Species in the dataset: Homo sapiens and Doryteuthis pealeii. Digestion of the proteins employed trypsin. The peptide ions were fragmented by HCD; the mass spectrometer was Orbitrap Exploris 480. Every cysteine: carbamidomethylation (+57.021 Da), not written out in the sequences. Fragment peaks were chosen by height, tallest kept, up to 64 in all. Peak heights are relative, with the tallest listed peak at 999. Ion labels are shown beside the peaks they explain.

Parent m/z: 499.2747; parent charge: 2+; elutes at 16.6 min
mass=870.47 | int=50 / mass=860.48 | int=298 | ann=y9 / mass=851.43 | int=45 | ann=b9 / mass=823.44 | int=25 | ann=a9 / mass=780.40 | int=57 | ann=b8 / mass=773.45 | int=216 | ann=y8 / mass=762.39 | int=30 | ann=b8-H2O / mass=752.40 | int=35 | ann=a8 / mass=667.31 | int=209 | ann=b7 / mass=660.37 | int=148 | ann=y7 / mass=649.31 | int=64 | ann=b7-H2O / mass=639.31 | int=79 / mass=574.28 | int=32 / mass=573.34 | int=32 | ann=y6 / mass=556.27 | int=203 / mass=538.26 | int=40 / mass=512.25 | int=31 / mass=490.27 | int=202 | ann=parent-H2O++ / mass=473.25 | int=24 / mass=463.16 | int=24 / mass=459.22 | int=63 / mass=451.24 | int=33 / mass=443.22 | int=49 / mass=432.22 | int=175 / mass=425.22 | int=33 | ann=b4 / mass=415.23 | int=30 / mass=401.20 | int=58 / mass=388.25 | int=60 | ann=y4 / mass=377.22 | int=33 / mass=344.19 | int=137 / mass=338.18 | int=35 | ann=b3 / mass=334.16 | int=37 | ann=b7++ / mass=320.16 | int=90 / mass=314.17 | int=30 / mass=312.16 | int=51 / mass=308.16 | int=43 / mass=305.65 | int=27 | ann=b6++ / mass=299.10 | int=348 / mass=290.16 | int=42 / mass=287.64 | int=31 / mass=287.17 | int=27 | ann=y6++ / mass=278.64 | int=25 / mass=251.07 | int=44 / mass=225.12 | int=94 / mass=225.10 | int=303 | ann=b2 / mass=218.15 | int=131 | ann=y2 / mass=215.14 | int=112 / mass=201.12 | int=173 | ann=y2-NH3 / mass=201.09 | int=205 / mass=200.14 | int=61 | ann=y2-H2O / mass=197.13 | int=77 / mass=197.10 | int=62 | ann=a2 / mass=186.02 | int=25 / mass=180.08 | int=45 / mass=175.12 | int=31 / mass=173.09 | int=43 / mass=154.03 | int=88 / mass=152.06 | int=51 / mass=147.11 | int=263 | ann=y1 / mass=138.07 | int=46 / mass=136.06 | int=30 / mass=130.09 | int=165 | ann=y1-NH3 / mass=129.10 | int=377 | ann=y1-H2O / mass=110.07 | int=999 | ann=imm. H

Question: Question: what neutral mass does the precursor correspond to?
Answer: By the relation M = (m/z − 1.00728) × 2, M is 996.535 Da.

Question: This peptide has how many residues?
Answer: A total of 10 residues.

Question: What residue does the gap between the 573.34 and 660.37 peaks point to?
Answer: Taking the difference yields 87.03, in agreement with serine (S), residue mass 87.03.

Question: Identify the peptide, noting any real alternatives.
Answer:
* HSISGQGLAK (very strong)